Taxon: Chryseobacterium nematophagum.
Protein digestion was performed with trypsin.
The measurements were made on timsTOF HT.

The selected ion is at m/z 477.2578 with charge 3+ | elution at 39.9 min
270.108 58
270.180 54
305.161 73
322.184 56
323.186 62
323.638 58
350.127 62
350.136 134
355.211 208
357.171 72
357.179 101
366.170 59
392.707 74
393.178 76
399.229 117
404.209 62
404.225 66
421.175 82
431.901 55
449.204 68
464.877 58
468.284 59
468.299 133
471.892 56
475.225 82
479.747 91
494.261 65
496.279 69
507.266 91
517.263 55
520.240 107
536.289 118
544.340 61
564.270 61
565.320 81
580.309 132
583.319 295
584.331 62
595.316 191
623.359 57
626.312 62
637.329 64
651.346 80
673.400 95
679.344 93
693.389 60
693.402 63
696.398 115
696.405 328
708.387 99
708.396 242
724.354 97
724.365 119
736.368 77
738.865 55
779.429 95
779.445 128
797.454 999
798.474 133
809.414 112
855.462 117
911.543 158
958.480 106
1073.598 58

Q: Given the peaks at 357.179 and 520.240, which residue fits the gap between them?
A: The gap comes to 163.061. The residue that fits is tyrosine (Y), residue mass 163.063.

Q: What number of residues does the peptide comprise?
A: It has 13 residues.

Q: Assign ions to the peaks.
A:
| m/z | ion |
|---|---|
| 355.211 | y3+ |
| 468.299 | y4+ |
| 583.319 | y5+ |
| 696.405 | y6+ |
| 797.454 | y7+ |
| 399.229 | y7++ |
| 1073.598 | y9+ |
| 357.179 | b4+ |
| 520.240 | b5+ |
| 779.445 | y7-H2O+ |
| 350.136 | int ADY |
| 421.175 | int AADY |

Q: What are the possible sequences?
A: VAADYITLDLHAK [0.90]